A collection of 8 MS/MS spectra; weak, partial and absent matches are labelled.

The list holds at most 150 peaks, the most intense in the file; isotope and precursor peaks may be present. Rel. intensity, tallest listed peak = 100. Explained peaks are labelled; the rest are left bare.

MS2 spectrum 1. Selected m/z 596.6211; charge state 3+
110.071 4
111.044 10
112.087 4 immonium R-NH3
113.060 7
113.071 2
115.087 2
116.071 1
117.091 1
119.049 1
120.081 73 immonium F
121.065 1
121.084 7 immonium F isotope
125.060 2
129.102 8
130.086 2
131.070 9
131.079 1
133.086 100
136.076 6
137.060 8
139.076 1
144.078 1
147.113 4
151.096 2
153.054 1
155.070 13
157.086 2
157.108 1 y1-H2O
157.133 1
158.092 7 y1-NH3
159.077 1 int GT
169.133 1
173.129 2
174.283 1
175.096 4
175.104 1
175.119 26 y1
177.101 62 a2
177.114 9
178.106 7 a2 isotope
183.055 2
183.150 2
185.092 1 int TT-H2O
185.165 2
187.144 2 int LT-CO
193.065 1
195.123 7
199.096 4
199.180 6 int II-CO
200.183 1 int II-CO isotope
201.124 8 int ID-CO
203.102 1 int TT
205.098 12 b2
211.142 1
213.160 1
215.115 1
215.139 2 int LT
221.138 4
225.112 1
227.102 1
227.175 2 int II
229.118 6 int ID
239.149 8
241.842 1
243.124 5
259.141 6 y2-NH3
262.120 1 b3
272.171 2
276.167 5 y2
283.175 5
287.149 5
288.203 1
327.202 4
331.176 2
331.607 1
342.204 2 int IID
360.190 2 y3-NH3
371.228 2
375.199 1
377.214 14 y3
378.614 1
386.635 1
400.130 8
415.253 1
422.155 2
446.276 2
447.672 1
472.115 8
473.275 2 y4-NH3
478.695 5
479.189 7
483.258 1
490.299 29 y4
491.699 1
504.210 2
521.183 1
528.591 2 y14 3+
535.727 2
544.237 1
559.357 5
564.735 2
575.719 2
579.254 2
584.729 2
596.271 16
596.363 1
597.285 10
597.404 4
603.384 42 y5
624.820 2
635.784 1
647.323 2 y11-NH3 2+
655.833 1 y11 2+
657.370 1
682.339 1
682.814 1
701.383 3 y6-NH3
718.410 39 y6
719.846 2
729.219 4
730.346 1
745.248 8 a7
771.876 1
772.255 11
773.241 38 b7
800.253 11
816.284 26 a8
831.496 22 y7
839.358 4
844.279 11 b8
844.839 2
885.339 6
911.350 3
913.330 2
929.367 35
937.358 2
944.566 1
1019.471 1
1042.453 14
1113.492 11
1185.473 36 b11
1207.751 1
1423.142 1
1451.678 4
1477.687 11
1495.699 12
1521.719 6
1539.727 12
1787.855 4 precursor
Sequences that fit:
- GFGTDEQAIIDILTTR plus a calcium ion in place of two protons (+37.947 Da), site not determined (prob. 0.90)

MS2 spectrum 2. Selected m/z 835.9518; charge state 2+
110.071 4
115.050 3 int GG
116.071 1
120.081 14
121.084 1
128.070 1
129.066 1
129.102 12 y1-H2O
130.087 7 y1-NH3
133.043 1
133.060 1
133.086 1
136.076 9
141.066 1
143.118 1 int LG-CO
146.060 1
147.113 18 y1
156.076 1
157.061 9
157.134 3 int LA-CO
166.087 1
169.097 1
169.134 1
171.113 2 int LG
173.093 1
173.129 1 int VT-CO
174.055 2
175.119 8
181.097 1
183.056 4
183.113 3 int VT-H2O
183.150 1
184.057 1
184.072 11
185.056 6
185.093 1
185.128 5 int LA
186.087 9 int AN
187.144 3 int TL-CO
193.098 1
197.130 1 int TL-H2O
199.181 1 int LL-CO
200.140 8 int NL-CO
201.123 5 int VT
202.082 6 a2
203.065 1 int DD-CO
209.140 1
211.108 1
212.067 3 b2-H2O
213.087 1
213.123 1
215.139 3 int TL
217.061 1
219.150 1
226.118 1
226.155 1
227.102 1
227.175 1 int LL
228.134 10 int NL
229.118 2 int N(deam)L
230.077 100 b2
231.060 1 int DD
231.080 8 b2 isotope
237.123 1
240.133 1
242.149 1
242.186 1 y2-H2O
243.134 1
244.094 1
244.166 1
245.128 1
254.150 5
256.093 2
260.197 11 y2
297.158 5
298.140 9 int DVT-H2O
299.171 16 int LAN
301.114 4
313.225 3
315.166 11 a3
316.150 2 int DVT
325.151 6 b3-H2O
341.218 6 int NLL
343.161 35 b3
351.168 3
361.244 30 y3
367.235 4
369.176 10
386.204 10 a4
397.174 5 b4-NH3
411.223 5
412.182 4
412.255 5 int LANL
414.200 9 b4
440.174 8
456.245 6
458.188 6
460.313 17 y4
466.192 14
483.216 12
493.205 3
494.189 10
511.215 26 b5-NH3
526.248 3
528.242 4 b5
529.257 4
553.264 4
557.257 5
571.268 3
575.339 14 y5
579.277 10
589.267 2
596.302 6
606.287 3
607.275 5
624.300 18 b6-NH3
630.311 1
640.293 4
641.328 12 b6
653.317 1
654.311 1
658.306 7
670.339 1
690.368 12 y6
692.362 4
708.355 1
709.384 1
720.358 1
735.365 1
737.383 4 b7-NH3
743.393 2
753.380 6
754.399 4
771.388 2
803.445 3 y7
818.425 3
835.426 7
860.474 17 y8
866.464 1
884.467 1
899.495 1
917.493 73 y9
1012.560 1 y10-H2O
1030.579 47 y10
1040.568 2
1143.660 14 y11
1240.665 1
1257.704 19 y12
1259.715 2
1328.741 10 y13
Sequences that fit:
- NN(deam)LANLLGGIDDVTLK (prob. 0.90)
- N(deam)NLANLLGGIDDVTLK (prob. 0.05)
The site of the modification is ambiguous.
Theoretical neutral mass: 1669.8887 Da
Precursor error: +0.2 ppm
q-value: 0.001

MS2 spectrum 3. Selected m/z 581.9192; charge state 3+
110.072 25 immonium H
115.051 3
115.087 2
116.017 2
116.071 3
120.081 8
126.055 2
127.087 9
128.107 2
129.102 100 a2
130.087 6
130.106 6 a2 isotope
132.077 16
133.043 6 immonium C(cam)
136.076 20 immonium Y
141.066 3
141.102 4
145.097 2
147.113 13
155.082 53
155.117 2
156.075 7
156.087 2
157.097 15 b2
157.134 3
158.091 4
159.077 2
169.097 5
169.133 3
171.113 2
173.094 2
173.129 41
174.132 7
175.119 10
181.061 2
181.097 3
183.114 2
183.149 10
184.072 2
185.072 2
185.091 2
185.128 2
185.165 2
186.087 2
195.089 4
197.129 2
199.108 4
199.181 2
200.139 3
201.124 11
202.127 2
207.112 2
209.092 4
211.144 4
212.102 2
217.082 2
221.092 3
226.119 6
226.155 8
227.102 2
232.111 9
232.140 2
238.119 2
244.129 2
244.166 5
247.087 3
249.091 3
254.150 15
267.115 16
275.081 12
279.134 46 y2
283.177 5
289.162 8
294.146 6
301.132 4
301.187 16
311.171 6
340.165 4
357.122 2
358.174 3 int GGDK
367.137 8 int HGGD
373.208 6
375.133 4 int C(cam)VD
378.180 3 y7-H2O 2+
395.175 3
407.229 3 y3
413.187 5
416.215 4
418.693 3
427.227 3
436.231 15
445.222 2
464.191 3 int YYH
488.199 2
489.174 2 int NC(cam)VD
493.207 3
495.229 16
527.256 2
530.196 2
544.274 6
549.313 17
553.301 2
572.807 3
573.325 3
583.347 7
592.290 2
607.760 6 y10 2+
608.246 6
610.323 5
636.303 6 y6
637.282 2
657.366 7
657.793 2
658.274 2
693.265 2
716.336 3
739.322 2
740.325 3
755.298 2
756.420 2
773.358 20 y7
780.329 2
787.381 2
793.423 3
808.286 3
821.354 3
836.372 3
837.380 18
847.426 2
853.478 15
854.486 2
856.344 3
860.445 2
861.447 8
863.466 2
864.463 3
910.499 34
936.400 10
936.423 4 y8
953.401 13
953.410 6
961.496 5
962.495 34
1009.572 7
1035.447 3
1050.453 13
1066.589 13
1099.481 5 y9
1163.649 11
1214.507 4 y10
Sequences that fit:
- GVNC(cam)VDYYHGGDKPY (prob. 0.95)
Theoretical neutral mass: 1742.7359 Da
Precursor error: -0.1 ppm
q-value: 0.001
Specificity: one end was not made by the enzyme

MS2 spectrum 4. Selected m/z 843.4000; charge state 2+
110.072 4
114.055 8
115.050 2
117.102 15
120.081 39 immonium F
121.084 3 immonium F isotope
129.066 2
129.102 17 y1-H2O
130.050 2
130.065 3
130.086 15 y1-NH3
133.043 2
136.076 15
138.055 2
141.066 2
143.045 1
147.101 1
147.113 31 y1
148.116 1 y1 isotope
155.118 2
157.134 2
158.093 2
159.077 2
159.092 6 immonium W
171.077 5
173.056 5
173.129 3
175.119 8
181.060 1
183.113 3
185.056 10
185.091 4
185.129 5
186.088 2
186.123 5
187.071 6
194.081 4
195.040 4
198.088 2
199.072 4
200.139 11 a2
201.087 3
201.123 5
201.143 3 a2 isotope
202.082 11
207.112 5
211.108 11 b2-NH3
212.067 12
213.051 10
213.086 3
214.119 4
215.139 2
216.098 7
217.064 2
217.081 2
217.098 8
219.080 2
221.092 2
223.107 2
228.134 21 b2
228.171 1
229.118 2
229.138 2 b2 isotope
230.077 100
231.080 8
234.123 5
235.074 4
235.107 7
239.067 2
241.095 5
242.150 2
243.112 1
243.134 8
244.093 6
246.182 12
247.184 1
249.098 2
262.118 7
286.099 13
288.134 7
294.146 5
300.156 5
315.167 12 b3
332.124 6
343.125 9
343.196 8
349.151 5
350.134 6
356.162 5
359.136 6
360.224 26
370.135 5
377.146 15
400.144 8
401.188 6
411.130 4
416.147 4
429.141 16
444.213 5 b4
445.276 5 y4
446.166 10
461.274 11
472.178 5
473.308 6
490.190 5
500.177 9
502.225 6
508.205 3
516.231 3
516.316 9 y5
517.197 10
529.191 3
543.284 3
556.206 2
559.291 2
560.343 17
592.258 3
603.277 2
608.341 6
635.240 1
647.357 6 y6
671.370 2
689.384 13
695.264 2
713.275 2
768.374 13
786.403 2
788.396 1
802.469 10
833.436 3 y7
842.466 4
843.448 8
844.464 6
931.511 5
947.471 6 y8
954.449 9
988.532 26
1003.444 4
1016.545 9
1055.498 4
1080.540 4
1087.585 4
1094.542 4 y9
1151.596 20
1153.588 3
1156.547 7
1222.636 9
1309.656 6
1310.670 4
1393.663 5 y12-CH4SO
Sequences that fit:
- VQSEM(ox)FNWMANAIK isolated at M+1 (prob. 0.99)
Theoretical neutral mass: 1683.7749 Da
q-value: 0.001

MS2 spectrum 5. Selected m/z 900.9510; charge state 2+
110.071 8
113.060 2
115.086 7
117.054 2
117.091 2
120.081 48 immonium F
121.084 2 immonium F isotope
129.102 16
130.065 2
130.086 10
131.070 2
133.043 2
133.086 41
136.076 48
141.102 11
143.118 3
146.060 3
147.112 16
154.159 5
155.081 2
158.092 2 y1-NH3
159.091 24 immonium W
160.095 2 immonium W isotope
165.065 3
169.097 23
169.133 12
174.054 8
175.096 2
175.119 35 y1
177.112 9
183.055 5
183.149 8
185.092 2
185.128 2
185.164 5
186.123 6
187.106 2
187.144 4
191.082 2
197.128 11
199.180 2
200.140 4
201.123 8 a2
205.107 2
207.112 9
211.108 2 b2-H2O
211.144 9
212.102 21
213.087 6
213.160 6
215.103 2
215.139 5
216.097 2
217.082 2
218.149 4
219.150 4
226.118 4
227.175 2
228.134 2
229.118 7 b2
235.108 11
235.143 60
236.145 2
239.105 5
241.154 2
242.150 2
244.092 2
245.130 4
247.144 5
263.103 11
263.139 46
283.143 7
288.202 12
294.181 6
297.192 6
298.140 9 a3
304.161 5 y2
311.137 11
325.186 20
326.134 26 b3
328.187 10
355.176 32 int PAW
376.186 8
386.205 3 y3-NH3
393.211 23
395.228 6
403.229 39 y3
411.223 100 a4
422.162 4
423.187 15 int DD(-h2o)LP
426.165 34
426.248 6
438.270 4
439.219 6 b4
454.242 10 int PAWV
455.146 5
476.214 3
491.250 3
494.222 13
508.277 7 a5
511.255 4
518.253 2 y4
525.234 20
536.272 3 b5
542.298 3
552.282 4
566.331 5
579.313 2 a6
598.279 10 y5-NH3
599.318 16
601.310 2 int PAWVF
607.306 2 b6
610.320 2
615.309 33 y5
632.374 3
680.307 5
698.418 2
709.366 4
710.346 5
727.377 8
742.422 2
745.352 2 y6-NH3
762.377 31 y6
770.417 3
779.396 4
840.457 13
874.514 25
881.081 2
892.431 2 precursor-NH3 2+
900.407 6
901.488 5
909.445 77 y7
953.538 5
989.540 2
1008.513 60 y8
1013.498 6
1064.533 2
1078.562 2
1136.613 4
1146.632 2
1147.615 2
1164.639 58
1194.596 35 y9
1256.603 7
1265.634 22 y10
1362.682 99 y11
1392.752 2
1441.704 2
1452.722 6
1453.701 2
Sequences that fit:
- LDD(-h2o)LPAWVFFPDVER (prob. 0.85)
Theoretical neutral mass: 1799.8883 Da
Precursor error: -0.5 ppm
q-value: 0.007

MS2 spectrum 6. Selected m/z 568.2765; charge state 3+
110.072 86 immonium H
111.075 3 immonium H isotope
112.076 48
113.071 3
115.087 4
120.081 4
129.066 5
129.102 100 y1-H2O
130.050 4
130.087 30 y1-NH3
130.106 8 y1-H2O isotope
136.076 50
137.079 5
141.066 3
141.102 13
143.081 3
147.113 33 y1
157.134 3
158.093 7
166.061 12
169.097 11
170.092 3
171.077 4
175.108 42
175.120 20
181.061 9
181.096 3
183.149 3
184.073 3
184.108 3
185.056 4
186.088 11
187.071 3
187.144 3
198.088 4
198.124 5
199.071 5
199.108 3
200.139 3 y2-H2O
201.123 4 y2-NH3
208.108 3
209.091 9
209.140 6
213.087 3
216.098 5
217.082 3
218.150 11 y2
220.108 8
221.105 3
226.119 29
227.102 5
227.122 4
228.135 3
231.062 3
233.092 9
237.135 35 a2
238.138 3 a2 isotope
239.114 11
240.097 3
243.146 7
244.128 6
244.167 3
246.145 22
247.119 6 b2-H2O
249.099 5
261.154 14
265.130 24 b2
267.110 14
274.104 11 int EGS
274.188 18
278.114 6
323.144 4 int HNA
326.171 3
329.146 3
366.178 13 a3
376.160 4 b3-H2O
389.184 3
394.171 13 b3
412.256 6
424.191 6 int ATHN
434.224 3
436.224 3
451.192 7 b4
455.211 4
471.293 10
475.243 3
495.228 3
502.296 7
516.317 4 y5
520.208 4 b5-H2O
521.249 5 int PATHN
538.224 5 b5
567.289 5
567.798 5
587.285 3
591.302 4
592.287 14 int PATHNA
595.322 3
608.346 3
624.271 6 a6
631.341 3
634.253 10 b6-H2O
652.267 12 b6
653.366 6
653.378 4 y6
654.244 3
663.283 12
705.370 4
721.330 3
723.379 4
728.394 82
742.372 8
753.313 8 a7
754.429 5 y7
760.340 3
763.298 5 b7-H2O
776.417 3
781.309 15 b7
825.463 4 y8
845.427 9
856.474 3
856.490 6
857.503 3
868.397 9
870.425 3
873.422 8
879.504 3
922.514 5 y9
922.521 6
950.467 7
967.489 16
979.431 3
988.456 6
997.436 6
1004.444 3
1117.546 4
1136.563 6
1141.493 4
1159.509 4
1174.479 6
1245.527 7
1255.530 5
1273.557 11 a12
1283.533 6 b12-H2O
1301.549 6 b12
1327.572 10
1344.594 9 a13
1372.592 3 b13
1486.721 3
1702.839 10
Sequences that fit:
- (fo)-VHEGSNEPATHNALAK (prob. 0.65)

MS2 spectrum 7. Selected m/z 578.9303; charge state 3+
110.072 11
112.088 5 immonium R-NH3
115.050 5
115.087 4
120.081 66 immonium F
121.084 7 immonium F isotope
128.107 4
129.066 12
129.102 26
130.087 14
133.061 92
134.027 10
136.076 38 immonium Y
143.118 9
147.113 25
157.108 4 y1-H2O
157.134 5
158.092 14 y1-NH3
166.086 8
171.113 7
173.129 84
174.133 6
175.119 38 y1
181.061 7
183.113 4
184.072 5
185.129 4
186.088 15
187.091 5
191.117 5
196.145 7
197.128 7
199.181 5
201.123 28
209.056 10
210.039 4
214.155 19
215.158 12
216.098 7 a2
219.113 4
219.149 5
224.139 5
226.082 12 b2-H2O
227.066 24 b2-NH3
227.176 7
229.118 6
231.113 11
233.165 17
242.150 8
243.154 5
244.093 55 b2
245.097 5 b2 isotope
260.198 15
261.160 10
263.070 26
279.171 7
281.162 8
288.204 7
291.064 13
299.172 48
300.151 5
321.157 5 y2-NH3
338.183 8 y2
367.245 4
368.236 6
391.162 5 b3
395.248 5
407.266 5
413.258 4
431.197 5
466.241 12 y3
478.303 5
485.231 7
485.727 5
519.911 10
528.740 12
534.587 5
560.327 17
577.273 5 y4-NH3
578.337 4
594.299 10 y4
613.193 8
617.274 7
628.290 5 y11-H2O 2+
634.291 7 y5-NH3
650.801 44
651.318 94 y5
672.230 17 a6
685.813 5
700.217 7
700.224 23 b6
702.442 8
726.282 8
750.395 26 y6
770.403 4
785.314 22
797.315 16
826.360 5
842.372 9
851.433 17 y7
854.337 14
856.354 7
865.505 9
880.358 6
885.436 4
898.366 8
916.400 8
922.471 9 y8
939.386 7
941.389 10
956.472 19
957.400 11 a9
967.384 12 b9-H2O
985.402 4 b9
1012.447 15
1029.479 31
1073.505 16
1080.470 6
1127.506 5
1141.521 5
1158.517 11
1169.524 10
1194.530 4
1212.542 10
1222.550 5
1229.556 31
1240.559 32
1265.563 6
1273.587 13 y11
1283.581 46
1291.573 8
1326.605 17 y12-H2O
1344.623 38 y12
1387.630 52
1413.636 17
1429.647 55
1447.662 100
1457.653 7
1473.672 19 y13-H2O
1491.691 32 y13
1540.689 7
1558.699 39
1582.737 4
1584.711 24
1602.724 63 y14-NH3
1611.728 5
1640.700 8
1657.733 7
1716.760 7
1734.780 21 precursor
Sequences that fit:
- DQFAAEIATVGQQYR with a calcium ion in place of two protons (+37.947 Da) (unlocalised) (prob. 0.90)

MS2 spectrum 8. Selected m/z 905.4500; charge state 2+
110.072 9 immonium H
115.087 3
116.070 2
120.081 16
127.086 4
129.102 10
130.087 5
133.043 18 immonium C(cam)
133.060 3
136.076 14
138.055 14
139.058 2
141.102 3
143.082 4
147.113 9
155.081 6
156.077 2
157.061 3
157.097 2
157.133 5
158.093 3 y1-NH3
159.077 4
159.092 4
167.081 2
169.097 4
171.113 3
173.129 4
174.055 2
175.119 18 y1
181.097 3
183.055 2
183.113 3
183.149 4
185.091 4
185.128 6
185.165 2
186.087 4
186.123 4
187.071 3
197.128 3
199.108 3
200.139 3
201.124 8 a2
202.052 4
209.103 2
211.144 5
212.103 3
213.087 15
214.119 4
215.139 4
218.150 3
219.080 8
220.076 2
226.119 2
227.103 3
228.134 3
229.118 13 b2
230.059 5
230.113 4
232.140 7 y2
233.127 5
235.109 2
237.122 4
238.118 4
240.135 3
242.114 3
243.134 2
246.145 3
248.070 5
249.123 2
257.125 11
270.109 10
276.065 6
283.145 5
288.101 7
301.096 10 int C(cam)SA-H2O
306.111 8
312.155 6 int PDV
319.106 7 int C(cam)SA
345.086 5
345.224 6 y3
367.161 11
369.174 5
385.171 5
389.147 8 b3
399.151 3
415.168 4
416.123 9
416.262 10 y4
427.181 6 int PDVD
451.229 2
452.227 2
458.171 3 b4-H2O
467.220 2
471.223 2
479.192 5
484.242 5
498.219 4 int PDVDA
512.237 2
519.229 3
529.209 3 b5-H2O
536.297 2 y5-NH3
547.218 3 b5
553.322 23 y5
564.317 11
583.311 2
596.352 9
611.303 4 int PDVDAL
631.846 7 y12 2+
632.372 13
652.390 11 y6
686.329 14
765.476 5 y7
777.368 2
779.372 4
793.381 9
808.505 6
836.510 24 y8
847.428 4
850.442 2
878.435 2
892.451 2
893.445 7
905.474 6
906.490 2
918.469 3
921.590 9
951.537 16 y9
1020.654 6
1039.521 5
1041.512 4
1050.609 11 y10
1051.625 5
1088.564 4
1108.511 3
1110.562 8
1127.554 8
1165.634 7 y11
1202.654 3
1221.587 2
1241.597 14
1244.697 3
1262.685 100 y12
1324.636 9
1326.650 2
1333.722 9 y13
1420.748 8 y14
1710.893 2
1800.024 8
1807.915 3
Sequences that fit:
- LDC(cam)SAPDVDALVHALGR isolated at M+1 (prob. 0.99)
Theoretical neutral mass: 1807.8887 Da
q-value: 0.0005

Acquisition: Species in the dataset: Spodoptera frugiperda and Trichoplusia ni. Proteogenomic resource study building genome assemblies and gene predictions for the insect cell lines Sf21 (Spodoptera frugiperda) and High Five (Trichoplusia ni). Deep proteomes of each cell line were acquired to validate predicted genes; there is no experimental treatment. Digest: trypsin. These are deconvoluted peaks, so an ion of higher charge, the precursor included, can appear at its 1+ m/z.